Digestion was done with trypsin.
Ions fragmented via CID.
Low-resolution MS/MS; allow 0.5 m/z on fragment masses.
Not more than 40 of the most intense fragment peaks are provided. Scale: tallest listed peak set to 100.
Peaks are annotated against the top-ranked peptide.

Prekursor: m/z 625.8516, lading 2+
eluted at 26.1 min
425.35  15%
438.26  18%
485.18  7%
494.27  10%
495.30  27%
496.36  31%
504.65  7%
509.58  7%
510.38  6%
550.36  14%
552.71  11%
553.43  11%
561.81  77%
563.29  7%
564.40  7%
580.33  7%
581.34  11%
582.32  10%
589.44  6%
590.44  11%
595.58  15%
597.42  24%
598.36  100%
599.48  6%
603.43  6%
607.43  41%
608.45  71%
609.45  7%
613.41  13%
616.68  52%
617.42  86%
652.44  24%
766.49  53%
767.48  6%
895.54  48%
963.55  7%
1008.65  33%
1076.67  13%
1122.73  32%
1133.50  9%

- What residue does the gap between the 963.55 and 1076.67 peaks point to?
  The match is leucine or isoleucine (L/I): gap 113.12, residue mass 113.08.

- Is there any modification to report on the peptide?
  Negative.

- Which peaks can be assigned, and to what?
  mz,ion
425.35,y3
496.36,y4
595.58,y5
652.44,y6
766.49,y7
895.54,y8
1008.65,y9
1122.73,y10
561.81,y10²⁺
963.55,b9
1076.67,b10
581.34,b5-H2O
616.68,p-H2O²⁺
767.48,y7+i

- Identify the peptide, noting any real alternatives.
  - KNIENGVAHIR - very strong